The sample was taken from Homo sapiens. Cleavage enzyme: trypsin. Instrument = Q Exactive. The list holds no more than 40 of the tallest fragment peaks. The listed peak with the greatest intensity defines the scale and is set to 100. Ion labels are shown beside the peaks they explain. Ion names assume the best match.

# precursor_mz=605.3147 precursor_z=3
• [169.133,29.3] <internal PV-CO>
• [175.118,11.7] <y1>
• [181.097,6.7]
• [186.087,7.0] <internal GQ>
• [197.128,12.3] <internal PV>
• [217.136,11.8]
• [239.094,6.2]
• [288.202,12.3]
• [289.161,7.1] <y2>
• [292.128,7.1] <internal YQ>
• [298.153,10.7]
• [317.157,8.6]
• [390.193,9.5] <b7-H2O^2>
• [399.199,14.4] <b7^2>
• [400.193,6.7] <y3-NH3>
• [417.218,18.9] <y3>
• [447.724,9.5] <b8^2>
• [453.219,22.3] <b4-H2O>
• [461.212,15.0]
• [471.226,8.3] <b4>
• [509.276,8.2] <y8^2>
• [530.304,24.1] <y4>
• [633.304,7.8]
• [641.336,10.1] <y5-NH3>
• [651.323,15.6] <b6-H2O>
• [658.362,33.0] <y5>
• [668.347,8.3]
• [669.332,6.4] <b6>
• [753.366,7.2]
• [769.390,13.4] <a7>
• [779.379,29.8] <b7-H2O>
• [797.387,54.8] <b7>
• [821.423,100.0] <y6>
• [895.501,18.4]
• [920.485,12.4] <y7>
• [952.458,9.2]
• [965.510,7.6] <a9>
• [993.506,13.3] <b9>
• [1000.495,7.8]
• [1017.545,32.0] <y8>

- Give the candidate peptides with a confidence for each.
  EGQRPTQPVYQIQNR (confidence 99%)

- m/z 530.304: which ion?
  What appears at m/z 530.304 is y4, namely the last 4 residues (IQNR), charge 1+.

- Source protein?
  Nonsense-mediated mRNA decay factor SMG9 (SMG9, Q9H0W8), residues 138 to 152.

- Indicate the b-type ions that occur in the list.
  b4, b6, b7, b8 and b9.